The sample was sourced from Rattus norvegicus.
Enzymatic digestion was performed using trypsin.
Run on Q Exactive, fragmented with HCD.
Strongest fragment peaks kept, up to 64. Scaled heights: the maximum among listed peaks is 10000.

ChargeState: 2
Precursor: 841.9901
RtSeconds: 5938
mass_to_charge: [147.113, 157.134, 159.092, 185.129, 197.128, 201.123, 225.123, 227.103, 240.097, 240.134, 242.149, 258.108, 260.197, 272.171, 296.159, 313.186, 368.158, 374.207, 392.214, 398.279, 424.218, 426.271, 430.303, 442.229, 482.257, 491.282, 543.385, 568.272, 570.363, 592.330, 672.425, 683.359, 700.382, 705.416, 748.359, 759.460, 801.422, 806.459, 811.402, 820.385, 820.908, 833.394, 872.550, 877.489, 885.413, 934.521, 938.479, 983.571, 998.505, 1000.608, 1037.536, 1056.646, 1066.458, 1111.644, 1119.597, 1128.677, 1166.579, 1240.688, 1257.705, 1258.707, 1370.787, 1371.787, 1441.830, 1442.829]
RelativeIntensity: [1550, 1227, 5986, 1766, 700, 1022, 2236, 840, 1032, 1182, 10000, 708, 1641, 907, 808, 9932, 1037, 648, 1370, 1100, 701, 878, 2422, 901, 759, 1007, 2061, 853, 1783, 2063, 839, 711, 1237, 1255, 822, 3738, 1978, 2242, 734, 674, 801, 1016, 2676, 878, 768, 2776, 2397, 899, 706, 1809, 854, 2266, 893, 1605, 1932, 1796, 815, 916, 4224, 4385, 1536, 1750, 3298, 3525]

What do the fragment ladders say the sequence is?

At charge 2+, a precursor m/z of 841.9901 gives a neutral mass of 1681.966 Da.

Starting from water plus a proton (19.018), the y series reads from the C-terminus:
y1 147.113: +128.095 = K
y2 260.197: +113.084 = L/I
y4 430.303: +170.106 = maybe A + V, or G + L/I; order not shown
y5 543.385: +113.082 = L/I
y6 672.425: +129.040 = E
y7 759.460: +87.035 = S
y8 872.550: +113.090 = L/I
y9 1000.608: +128.058 = Q
y11 1257.705: +257.097 = maybe A + W, or E + Q; order not shown
y12 1370.787: +113.082 = L/I
y13 1441.830: +71.043 = A
Intact peptide (MH+) less the final y ion: 241.14 = maybe L/I + Q; order not shown

b series, read from the N-terminus, beginning at a proton (1.007):
b2 242.149: +241.142 = maybe L/I + Q; order not shown
b3 313.186: +71.037 = A
b4 426.271: +113.085 = L/I

Result: [241.142 Da]AL[257.097 Da]QLSEL[170.106 Da]LK, incomplete where a mass is shown. Read L as L or I.

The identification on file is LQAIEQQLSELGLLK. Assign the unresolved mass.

LQ accounts for the 241.142 gap (calc. 241.143).
EQ accounts for the 257.097 gap (calc. 257.101).
GL accounts for the 170.106 gap (calc. 170.106).
The peptide's calculated mass is 1681.961 Da.

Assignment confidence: 99%
Ions assigned: y1 147.113; y2 260.197; y4 430.303; y5 543.385; y6 672.425; y7 759.460; y8 872.550; y9 1000.608; y11 1257.705; y12 1370.787; y13 1441.830; b2 242.149; b3 313.186; b4 426.271; y9-17 983.571; y10-17 1111.644; y11-17 1240.688; b2-17 225.123; b3-17 296.159; a4 398.279; AI-28 internal 157.134; AI internal 185.129; LS internal 201.123; EQ-18 internal 240.097; EQ internal 258.108; QAIE internal 442.229; y11 iso1 1258.707; y12 iso1 1371.787; y13 iso1 1442.829